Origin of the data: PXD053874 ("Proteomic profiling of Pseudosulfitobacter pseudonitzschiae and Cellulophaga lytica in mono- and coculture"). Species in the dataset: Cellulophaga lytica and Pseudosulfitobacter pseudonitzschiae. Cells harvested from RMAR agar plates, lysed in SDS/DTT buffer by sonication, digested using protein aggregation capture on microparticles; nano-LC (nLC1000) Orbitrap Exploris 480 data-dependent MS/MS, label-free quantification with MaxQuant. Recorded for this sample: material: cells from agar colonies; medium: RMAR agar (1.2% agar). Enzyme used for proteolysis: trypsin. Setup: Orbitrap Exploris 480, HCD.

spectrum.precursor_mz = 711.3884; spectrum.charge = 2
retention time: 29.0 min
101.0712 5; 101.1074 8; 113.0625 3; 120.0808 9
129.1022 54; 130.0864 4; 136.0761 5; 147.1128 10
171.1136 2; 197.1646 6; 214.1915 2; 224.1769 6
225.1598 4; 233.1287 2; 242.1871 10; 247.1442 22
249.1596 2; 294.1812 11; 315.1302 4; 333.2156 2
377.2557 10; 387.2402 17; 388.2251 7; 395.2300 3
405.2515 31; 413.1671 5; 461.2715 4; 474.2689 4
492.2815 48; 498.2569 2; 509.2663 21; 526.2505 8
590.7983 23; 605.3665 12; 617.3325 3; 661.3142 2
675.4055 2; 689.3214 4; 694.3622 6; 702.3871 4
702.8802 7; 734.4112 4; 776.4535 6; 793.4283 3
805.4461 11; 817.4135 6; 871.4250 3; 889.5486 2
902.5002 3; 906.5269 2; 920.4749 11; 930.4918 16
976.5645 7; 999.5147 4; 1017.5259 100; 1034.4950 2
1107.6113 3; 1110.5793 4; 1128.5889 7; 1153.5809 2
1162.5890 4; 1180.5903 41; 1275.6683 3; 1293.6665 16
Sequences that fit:
  KLYPDAELPTFK (prob. 0.99)
Modified residues: none
Monoisotopic mass: 1420.7602 Da
Mass error: +1.4 ppm
Share of listed intensity explained: 85%
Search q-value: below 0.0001
Observed mass: 1420.762 Da
Order taken from the database: none
Peak assignments:
101.0712 5 "none"; 101.1074 8 "a1"; 113.0625 3 "none"; 120.0808 9 "imm(F)"
129.1022 54 "y1-H2O"; 130.0864 4 "y1-NH3"; 136.0761 5 "imm(Y)"; 147.1128 10 "y1"
171.1136 2 "none"; 197.1646 6 "none"; 214.1915 2 "a2"; 224.1769 6 "b2-H2O"
225.1598 4 "b2-NH3"; 233.1287 2 "none"; 242.1871 10 "b2"; 247.1442 22 "none"
249.1596 2 "none"; 294.1812 11 "y2"; 315.1302 4 "none"; 333.2156 2 "none"
377.2557 10 "a3"; 387.2402 17 "b3-H2O"; 388.2251 7 "b3-NH3"; 395.2300 3 "y3"
405.2515 31 "b3"; 413.1671 5 "internal PDAE"; 461.2715 4 "none"; 474.2689 4 "y4-H2O"
492.2815 48 "y4"; 498.2569 2 "none"; 509.2663 21 "y9++"; 526.2505 8 "internal PDAEL"
590.7983 23 "y10++"; 605.3665 12 "y5"; 617.3325 3 "b5"; 661.3142 2 "none"
675.4055 2 "none"; 689.3214 4 "none"; 694.3622 6 "none"; 702.3871 4 "p-H2O++"
702.8802 7 "p-NH3++"; 734.4112 4 "y6"; 776.4535 6 "none"; 793.4283 3 "none"
805.4461 11 "y7"; 817.4135 6 "b7"; 871.4250 3 "none"; 889.5486 2 "none"
902.5002 3 "a8"; 906.5269 2 "none"; 920.4749 11 "y8"; 930.4918 16 "b8"
976.5645 7 "none"; 999.5147 4 "y9-H2O"; 1017.5259 100 "y9"; 1034.4950 2 "none"
1107.6113 3 "none"; 1110.5793 4 "b10-H2O"; 1128.5889 7 "b10"; 1153.5809 2 "none"
1162.5890 4 "y10-H2O"; 1180.5903 41 "y10"; 1275.6683 3 "b11"; 1293.6665 16 "y11"